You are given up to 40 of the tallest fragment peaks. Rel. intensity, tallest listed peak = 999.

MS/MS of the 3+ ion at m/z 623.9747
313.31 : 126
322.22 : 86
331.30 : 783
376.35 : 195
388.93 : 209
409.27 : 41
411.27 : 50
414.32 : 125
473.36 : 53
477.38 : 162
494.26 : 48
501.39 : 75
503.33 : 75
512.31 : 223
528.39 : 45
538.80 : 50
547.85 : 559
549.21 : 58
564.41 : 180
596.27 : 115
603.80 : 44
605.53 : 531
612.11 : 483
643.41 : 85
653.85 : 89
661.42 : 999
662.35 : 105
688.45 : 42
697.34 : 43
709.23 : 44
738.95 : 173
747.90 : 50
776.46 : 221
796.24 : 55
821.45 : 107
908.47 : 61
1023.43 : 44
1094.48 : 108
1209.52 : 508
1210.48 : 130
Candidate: [+229.1629]-ALSC[+57.0215]C[+57.0215]SDADPSTK[+229.1629]
Chance of being right: 0.99
Alternative assignments: none
Explained intensity: 82%
Bond coverage: 9 of 12
Protein: Lactoylglutathione lyase (GLO1, Q04760)
Species: Homo sapiens
Order not shown by the fragments: A1-L2, D9-P10
Explained peaks:
313.31 : 126 unassigned
322.22 : 86 unassigned
331.30 : 783 y4 2+ or b4 2+
376.35 : 195 y1
388.93 : 209 y5 2+
409.27 : 41 unassigned
411.27 : 50 b5 2+
414.32 : 125 b2
473.36 : 53 unassigned
477.38 : 162 y2
494.26 : 48 unassigned
501.39 : 75 b3
503.33 : 75 b7-H2O 2+
512.31 : 223 b7 2+
528.39 : 45 unassigned
538.80 : 50 b8-H2O 2+
547.85 : 559 b8 2+
549.21 : 58 unassigned
564.41 : 180 y3
596.27 : 115 b9-H2O 2+ or y9-H2O 2+
603.80 : 44 unassigned
605.53 : 531 y9 2+ or b9 2+
612.11 : 483 unassigned
643.41 : 85 b4-H2O or y4-H2O
653.85 : 89 b10 2+
661.42 : 999 y4 or b4
662.35 : 105 unassigned
688.45 : 42 b11-H2O 2+
697.34 : 43 b11 2+
709.23 : 44 unassigned
738.95 : 173 b12-H2O 2+
747.90 : 50 b12 2+
776.46 : 221 y5
796.24 : 55 unassigned
821.45 : 107 b5
908.47 : 61 b6
1023.43 : 44 b7
1094.48 : 108 b8
1209.52 : 508 b9 or y9
1210.48 : 130 unassigned

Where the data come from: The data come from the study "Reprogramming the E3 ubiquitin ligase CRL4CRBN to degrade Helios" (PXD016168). Organism(s): Homo sapiens. Recorded for this sample: run type: fraction series; strain: Jurkat; material: cells; health: T-cell acute lymphoblastic leukemia cell line; time: 4 hours; tmt channels: vehicle (DMSO) x3, ALV1 1 µM, ALV2 1 µM; fraction: 7. Digestion enzyme: trypsin. The instrument in this experiment was Orbitrap Fusion Lumos; ions were fragmented by CID. Fragment tolerance: 0.5 m/z.